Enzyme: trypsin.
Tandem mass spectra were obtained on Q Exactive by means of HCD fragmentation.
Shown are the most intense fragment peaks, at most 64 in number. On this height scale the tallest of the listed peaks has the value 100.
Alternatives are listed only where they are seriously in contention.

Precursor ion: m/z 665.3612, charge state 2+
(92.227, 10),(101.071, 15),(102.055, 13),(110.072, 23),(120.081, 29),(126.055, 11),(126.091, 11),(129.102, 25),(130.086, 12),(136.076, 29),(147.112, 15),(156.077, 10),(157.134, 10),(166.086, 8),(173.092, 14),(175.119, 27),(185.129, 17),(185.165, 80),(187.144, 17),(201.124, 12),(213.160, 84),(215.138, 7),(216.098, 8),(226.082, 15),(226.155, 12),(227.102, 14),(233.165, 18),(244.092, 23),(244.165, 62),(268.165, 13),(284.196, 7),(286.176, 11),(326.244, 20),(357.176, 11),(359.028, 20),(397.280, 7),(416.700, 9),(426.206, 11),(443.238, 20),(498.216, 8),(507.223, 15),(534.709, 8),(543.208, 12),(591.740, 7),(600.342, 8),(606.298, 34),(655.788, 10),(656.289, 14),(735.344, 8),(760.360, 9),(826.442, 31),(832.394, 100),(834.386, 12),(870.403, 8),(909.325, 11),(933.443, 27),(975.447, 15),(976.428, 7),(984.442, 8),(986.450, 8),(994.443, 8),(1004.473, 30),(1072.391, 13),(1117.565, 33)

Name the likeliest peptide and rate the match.
1. IVLATPEYPNGR | 99%

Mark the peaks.
102.055 (Imm-E), 136.076 (Imm-Y), 157.134 (internal LA-CO), 173.092 (internal AT), 175.119 (y(1)), 185.129 (internal LA), 185.165 (a(2)), 213.160 (b(2)), 227.102 (internal PE), 268.165 (internal LAT-H2O), 284.196 (internal VLA), 286.176 (internal LAT), 326.244 (b(3)), 397.280 (b(4)), 416.700 (y(7)++), 426.206 (y(4)-NH3), 443.238 (y(4)), 606.298 (y(5)), 735.344 (y(6)), 832.394 (y(7)), 933.443 (y(8)), 1004.473 (y(9)), 1117.565 (y(10))

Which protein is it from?
Acetyl-CoA carboxylase, isoform A (Acc, A1Z784), residues 1795 to 1806.

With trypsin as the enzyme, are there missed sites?
No.

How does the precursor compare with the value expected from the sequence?
By calculation the m/z is 665.3617, which means an error of -0.8 ppm.